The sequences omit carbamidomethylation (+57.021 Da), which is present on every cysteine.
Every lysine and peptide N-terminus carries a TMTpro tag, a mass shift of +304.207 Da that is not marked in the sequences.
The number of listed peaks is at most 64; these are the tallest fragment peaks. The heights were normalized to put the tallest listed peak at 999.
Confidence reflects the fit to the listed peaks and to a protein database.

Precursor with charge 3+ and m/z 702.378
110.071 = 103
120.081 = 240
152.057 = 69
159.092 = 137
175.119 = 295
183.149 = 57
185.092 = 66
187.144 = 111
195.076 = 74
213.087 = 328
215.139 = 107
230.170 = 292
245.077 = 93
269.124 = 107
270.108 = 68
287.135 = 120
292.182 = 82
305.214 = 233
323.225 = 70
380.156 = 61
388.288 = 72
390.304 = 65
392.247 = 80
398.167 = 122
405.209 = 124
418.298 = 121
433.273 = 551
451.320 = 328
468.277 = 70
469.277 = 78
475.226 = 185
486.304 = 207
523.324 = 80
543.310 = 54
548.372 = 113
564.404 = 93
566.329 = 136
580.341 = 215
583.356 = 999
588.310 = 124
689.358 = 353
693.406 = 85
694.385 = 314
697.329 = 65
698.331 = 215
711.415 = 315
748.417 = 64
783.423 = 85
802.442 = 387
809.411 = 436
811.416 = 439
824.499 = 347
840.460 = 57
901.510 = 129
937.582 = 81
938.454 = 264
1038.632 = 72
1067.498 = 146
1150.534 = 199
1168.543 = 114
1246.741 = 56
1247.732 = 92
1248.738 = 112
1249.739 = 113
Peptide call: QFNDEETLLQPPLTR
Conf.: 99%
Modifications: only the fixed ones
Elemental formula: C87[13C]7H150N22[15N]2O30
Calculated monoisotopic mass: 2104.1125 Da
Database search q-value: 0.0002
Source protein: Syntaxin-17 (STX17, P56962)
Residues: 119-133
Organism: Homo sapiens
Observed mass: 2104.112 Da
Assigned peaks:
110.071 = 103 "unassigned"
120.081 = 240 "immonium F"
152.057 = 69 "unassigned"
159.092 = 137 "unassigned"
175.119 = 295 "y1"
183.149 = 57 "unassigned"
185.092 = 66 "unassigned"
187.144 = 111 "internal TL-CO"
195.076 = 74 "unassigned"
213.087 = 328 "unassigned"
215.139 = 107 "internal TL"
230.170 = 292 "unassigned"
245.077 = 93 "internal DE"
269.124 = 107 "unassigned"
270.108 = 68 "unassigned"
287.135 = 120 "unassigned"
292.182 = 82 "y5++"
305.214 = 233 "intact tag"
323.225 = 70 "unassigned"
380.156 = 61 "unassigned"
388.288 = 72 "unassigned"
390.304 = 65 "unassigned"
392.247 = 80 "unassigned"
398.167 = 122 "unassigned"
405.209 = 124 "unassigned"
418.298 = 121 "unassigned"
433.273 = 551 "b1"
451.320 = 328 "unassigned"
468.277 = 70 "unassigned"
469.277 = 78 "y4-NH3"
475.226 = 185 "unassigned"
486.304 = 207 "y4"
523.324 = 80 "unassigned"
543.310 = 54 "unassigned"
548.372 = 113 "unassigned"
564.404 = 93 "unassigned"
566.329 = 136 "y5-NH3"
580.341 = 215 "b2"
583.356 = 999 "y5"
588.310 = 124 "unassigned"
689.358 = 353 "unassigned"
693.406 = 85 "y6-H2O"
694.385 = 314 "b3"
697.329 = 65 "unassigned"
698.331 = 215 "unassigned"
711.415 = 315 "y6"
748.417 = 64 "unassigned"
783.423 = 85 "unassigned"
802.442 = 387 "unassigned"
809.411 = 436 "b4"
811.416 = 439 "unassigned"
824.499 = 347 "y7"
840.460 = 57 "unassigned"
901.510 = 129 "unassigned"
937.582 = 81 "y8"
938.454 = 264 "b5"
1038.632 = 72 "y9"
1067.498 = 146 "b6"
1150.534 = 199 "b7-H2O"
1168.543 = 114 "b7"
1246.741 = 56 "unassigned"
1247.732 = 92 "unassigned"
1248.738 = 112 "unassigned"
1249.739 = 113 "unassigned"

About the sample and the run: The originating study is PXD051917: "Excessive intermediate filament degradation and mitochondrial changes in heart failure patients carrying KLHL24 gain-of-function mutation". Derived from Homo sapiens. Enzyme: trypsin. Acquisition: HCD on Orbitrap Exploris 480.